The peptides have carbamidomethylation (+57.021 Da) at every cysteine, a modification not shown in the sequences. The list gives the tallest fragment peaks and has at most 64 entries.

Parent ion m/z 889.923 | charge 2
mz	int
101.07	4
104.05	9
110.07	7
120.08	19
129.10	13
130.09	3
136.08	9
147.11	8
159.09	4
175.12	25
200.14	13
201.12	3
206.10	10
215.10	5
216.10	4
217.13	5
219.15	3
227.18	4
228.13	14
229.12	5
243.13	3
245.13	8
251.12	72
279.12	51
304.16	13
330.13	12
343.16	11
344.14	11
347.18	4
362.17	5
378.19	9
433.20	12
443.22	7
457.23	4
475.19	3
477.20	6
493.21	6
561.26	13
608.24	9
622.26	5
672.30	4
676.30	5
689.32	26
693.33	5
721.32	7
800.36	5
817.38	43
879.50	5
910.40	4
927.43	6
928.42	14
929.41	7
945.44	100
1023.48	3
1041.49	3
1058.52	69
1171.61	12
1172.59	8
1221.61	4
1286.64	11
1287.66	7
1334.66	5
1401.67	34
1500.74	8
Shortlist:
1) MFVDDLIQQQQEER, 0.99
Molecular formula: C75H119N21O27S
Bonds covered: 12 of 13
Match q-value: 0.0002
Protein: Protein FAM184A/B N-terminal domain-containing protein (Tb09.211.1230, Q38E32)
Protein positions: 881-894
Species: Trypanosoma brucei
Stretches of unproven order: M1-F2
Marked peaks: imm Q at 101.07 | imm M at 104.05 | imm F at 120.08 | y1 at 175.12 | internal DL-CO at 201.12 | internal VD at 215.10 | internal LI at 227.18 | internal DL at 229.12 | a2 at 251.12 | b2 at 279.12 | y2 at 304.16 | internal VDD at 330.13 | internal DDL at 344.14 | internal FVD at 362.17 | b3 at 378.19 | y3 at 433.20 | internal DDLI at 457.23 | internal FVDD at 477.20 | b4 at 493.21 | y4 at 561.26 | b5 at 608.24 | y5-NH3 at 672.30 | y5 at 689.32 | a6 at 693.33 | b6 at 721.32 | y6-NH3 at 800.36 | y6 at 817.38 | y7-H2O at 927.43 | y7-NH3 at 928.42 | y7 at 945.44 | y8-NH3 at 1041.49 | y8 at 1058.52 | y9 at 1171.61 | y10 at 1286.64 | y11 at 1401.67 | y12 at 1500.74

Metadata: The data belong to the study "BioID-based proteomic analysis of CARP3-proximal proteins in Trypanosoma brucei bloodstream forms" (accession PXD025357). organism=Trypanosoma brucei. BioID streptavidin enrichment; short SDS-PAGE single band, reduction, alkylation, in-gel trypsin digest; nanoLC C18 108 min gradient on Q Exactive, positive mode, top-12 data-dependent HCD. Recorded for this sample: material: cells; time: bloodstream form. The sample was digested using trypsin. Instrument of acquisition: Q Exactive. Where isotope peaks gave a fragment's charge, it was converted to its singly charged m/z.